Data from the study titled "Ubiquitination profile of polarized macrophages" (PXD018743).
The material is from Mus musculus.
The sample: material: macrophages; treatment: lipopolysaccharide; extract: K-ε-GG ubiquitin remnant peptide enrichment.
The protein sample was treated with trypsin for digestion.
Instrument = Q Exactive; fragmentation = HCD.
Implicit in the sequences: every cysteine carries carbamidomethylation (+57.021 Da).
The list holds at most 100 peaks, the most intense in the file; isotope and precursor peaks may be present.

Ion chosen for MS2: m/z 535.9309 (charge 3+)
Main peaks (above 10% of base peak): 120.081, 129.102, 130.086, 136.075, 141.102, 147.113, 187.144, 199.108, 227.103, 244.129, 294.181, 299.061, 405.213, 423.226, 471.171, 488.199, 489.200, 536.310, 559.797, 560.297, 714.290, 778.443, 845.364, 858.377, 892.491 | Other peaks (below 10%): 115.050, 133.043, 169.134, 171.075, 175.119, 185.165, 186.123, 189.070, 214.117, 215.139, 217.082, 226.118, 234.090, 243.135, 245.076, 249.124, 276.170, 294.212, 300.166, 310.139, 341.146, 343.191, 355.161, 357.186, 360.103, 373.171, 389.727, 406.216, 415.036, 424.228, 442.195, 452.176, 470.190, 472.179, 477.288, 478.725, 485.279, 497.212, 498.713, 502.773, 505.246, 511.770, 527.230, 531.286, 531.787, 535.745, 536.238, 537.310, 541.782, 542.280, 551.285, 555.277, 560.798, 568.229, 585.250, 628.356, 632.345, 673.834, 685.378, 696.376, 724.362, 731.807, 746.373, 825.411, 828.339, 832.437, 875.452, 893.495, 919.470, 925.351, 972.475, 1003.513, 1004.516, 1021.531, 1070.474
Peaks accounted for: 488.20: b4 | 294.18: y2 | 129.10: y1-H2O | 559.80: y8++ | 147.11: y1 | 892.49: y6 | 120.08: immonium F | 405.21: y3-H2O | 423.23: y3 | 471.17: b4-NH3 | 130.09: y1-NH3 | 778.44: y5 | 227.10: b2-NH3 | 560.30: y8++ isotope | 714.29: b6 | 489.20: b4 isotope | 244.13: b2 | 470.19: b4-H2O | 893.50: y6 isotope | 1021.53: y7 | 585.25: b5 | 245.08: internal DE | 226.12: b2-H2O | 276.17: y2-H2O | 243.14: internal IE | 373.17: b3 | 828.34: b7 | 357.19: internal NK[GG] | 341.15: internal PEN | 551.29: y8-NH3++ | 360.10: internal DED | 215.14: internal IE-CO | 825.41: internal PENK[GG]IE | 1003.51: y7-H2O | 1070.47: b8 | 568.23: b5-NH3 | 389.73: y5++ | 472.18: b4-NH3 isotope | 424.23: y3 isotope | 560.80: y8++ 2nd isotope | 355.16: b3-H2O | 527.23: b8-NH3++ | 1004.52: y7-H2O isotope | 217.08: internal DE-CO | 406.22: y3-H2O isotope
Proposed sequence: KDEDPENK[GG]IEFK
Estimated confidence: 99%
Runners-up: n/a
Elemental formula: C69H108N18O26; Precursor mass error: +1.7 ppm; Intensity explained: 66%; Bonds covered: 10 of 11; Protein's organism: Mus musculus; Stretches of unproven order: K1-D2